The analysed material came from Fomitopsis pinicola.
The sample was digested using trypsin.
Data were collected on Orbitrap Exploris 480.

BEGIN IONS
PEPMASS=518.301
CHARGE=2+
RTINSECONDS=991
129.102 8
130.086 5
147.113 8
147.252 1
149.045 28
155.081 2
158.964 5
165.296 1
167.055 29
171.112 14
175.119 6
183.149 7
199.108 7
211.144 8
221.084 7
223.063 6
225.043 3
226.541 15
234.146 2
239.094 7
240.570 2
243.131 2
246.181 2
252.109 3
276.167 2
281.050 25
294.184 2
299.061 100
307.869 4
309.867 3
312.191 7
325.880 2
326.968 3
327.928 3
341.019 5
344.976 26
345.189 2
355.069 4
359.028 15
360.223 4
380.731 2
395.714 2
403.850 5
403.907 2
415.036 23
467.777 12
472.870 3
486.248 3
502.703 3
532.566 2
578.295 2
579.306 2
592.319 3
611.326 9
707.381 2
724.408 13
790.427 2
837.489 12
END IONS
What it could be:
#1 TPLINHNVK | firm
Modifications: none
Calculated monoisotopic mass: 1034.5873 Da
Matched intensity: 22%
Order not fixed by the main ion series: N5-H6
Assignments: 147.113 [y1+ +K], 246.181 [y2+ +V], 360.223 [y3+ +N], 611.326 [y5+ +NH], 724.408 [y6+ +I], 837.489 [y7+ +L], 467.777 [y8++ +P], 199.108 [b2+ +TP], 312.191 [b3+ +L], 790.427 [b7+], 395.714 [b7++], 129.102 [y1-H2O+], 130.086 [y1-NH3+], 707.381 [y6-NH3+], 294.184 [b3-H2O+], 171.112 [a2+]